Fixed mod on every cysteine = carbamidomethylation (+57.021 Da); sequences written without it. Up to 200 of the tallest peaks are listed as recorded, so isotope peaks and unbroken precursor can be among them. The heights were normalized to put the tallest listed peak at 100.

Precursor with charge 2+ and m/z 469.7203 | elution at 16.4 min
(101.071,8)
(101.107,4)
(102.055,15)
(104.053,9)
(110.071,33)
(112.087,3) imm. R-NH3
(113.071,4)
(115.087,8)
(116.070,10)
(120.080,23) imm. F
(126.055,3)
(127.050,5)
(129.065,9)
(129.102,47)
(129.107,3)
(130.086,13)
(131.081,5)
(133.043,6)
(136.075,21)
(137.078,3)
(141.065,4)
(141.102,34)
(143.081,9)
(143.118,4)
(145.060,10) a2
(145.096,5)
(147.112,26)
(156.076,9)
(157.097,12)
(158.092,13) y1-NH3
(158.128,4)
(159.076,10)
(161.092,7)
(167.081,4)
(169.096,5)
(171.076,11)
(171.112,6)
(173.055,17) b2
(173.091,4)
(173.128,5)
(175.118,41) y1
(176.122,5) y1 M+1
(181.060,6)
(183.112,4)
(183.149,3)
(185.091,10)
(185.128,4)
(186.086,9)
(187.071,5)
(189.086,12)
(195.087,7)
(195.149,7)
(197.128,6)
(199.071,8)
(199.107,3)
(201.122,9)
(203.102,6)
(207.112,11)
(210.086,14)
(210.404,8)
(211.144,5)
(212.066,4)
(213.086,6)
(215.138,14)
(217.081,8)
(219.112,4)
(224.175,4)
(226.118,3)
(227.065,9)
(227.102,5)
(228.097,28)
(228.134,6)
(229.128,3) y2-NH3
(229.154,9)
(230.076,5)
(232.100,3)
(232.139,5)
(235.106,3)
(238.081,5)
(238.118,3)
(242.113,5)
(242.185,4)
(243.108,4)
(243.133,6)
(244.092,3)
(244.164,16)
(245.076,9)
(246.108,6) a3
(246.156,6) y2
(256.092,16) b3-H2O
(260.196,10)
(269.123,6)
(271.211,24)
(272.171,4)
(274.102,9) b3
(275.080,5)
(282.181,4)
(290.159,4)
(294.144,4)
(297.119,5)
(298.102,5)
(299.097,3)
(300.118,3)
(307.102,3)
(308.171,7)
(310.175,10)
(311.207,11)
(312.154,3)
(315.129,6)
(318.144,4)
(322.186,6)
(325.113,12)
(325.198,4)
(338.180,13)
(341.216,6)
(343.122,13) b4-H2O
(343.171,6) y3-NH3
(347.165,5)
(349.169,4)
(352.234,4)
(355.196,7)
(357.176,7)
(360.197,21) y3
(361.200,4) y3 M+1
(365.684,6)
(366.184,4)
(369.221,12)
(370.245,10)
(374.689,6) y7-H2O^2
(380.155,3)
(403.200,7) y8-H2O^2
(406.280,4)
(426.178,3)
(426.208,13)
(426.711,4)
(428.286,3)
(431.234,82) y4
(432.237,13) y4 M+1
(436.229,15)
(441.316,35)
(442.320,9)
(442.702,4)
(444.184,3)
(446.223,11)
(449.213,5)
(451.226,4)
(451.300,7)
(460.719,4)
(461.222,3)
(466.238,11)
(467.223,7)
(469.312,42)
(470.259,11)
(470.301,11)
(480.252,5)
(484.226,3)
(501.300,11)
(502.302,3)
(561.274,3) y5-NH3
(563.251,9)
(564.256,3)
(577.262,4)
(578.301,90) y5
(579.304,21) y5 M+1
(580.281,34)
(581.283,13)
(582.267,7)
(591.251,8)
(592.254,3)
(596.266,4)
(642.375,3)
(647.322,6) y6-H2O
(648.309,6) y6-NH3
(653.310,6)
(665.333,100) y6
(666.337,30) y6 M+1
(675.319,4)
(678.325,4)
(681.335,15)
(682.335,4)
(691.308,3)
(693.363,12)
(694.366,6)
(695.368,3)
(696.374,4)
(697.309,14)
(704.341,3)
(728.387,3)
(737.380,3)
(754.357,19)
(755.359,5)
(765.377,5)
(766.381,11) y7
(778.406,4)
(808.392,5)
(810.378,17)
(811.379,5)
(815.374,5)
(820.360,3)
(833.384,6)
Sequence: DGTSFANAR
Conf.: confident
Next best: -
Monoisotopic mass: 937.4254 Da
Observed mass: 937.426 Da
Order not shown by the fragments: D1-G2

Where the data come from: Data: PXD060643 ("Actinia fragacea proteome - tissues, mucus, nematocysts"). The sample analysed here came from Actinia fragacea. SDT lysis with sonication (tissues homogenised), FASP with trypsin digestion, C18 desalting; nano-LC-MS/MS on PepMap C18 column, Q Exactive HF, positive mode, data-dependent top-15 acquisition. Sample conditions: extract: SDT buffer protein extract, trypsin digest. Protease: trypsin. Recorded on Q Exactive HF.